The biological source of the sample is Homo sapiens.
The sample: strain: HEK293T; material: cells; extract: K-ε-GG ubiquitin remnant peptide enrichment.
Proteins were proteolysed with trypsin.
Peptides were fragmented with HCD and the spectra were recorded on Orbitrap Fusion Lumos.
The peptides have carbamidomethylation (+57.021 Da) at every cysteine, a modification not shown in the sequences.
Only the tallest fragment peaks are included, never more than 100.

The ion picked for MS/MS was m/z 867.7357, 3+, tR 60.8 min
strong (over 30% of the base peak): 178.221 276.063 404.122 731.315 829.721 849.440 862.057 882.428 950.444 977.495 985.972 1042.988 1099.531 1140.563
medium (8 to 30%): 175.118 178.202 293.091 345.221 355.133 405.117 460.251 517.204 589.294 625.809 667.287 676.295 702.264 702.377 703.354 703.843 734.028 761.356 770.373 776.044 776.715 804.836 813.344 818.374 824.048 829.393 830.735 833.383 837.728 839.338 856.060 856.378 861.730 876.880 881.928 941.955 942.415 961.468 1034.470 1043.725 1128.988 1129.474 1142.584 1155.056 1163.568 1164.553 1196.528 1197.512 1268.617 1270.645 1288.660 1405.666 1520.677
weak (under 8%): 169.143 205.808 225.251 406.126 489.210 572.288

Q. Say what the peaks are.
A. 862.057 [prec-NH3+++] | 1140.563 [y9+] | 1042.988 [y16++] | 950.444 [y14++] | 1099.531 [y17++] | 849.440 [y7+] | 404.122 [b3+] | 985.972 [y15++] | 977.495 [y8+] | 829.721 [y19+++ 13C] | 276.063 [b2+] | 731.315 [b11++] | 882.428 [y13++ 13C] | 345.221 [y3+] | 703.354 [y11++] | 1155.056 [y18-NH3++] | 702.377 [y6+] | 881.928 [y13++] | 589.294 [y5+] | 1163.568 [y18++] | 829.393 [y19+++] | 1268.617 [y10+] | 1034.470 [y16-NH3++] | 517.204 [b4+] | 876.880 [b13++] | 667.287 [b10++] | 460.251 [y4+] | 861.730 [prec-H2O+++] | 1128.988 [b17++] | 776.044 [y18+++] | 175.118 [y1+] | 941.955 [y14-NH3++] | 839.338 [b7+] | 1196.528 [b9+] | 1405.666 [y11+] | 625.809 [y10-H2O++] | 489.210 [a4+]

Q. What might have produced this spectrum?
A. DCQLNAHK(gg)DHQYQFLEDAVR - confident, 99%